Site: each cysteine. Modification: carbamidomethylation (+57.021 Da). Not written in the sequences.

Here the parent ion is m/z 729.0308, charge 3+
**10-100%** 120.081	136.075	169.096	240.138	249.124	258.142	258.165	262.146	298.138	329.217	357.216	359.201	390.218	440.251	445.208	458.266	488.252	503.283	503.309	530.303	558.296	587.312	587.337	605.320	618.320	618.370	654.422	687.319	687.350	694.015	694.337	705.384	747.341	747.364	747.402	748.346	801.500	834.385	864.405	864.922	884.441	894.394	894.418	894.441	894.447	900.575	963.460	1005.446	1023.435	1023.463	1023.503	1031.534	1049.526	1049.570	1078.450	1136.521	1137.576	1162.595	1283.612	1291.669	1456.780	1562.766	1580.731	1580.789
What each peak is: y2 at 262.146 | y4 at 503.283 | y5 at 618.320 | y6 at 747.364 | y7 at 894.441 | y8 at 1023.463 | y10 at 1283.612 | y13 at 1580.731 | y14^2+ at 864.405 | b3 at 258.142 | b4 at 357.216 | b5 at 458.266 | b6 at 605.320 | b10 at 1049.526 | b11 at 1162.595 | b12 at 1291.669 | y8-H2O at 1005.446 | y13-H2O at 1562.766 | b3-H2O at 240.138 | b5-H2O at 440.251 | b6-H2O at 587.312 | b9-H2O at 884.441 | b10-H2O at 1031.534 | a4 at 329.217 | int. PA at 169.096 | int. TF at 249.124 | int. PAE at 298.138 | int. FPAE at 445.208 | F immonium at 120.081
Ranked matches:
* GSLVTFPAEFLEFEDLQSR (confidence 99%)
Mods: none
Chemical formula: C100H149N23O32
Theoretical neutral mass: 2184.0739 Da
Precursor error: -1.5 ppm
Share of listed intensity explained: 50%
Bond coverage: 12 of 18
Source protein: phospholipase D (X801_03679, A0A1S8X155)
Location: 886-904
Taxon: Opisthorchis viverrini
Order taken from the database: G1-L3, P7-E9, L16-Q17, S18-R19

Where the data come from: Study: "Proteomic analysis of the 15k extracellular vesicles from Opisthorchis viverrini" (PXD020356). Derived from Opisthorchis viverrini. Peptides were generated by digestion with trypsin. MS used: TripleTOF 6600.